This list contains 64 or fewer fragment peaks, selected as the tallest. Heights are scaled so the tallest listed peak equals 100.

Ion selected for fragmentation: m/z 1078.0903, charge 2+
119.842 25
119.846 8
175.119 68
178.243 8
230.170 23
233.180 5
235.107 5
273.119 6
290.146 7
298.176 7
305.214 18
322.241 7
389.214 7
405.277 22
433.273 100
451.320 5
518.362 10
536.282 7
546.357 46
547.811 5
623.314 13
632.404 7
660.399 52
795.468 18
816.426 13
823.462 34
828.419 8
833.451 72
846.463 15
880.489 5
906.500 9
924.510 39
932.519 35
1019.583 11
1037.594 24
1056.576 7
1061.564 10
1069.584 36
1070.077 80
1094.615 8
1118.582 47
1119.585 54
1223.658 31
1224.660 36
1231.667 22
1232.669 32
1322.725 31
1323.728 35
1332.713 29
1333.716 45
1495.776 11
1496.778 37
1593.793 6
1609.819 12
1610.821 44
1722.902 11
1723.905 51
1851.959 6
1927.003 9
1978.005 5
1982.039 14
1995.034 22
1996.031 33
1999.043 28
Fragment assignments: 175.12 [y1+]; 235.11 [int SF]; 273.12 [y2-NH3+]; 290.15 [y2+]; 298.18 [int PIS]; 305.21 [whole tag]; 389.21 [y3+]; 405.28 [a1+]; 433.27 [b1+]; 518.36 [a2+]; 536.28 [y4+]; 546.36 [b2+]; 623.31 [y5+]; 632.40 [a3+]; 660.40 [b3+]; 795.47 [a4+]; 816.43 [y7-NH3+]; 823.46 [b4+]; 833.45 [y7+]; 906.50 [b5-H2O+]; 924.51 [b5+]; 932.52 [y8+]; 1019.58 [b6-H2O+]; 1037.59 [b6+]; 1061.56 [y9+]; 1069.58 [p-NH3++]; 1070.08 [p-NH3++ isotope]; 1094.62 [b7+]; 1118.58 [y10+]; 1119.59 [y10+ isotope]; 1223.66 [b8+]; 1224.66 [b8+ isotope]; 1231.67 [y11+]; 1232.67 [y11+ isotope]; 1322.73 [b9+]; 1323.73 [b9+ isotope]; 1332.71 [y12+]; 1333.72 [y12+ isotope]; 1495.78 [y13+]; 1609.82 [y14+]; 1722.90 [y15+]
Suggested sequence: [TMTpro]-QLNYTIGEVPISFVDR
How sure: 0.99
Calculated monoisotopic mass: 2154.1646 Da
Error: +0.7 ppm
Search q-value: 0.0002
From protein: Dolichol-phosphate mannosyltransferase subunit 1 (DPM1, O60762)
Position in protein: 219-234
Taxon: Homo sapiens
Neutral mass: 2154.166 Da

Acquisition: Organism of origin: Homo sapiens. The study asks how threonine and the tRNA t6A-modifying enzyme YRDC support elevated translation in glioblastoma stem cells. Proteomes of patient-derived glioblastoma stem cells grown in control or threonine-altered medium were compared using multiplexed TMTpro labelling. Recorded for this sample: strain: GSC456; material: glioblastoma stem cells; health: glioblastoma; fraction: 04. Digestion was done with trypsin. Peptides were fragmented with HCD and the spectra were recorded on Orbitrap Fusion Lumos.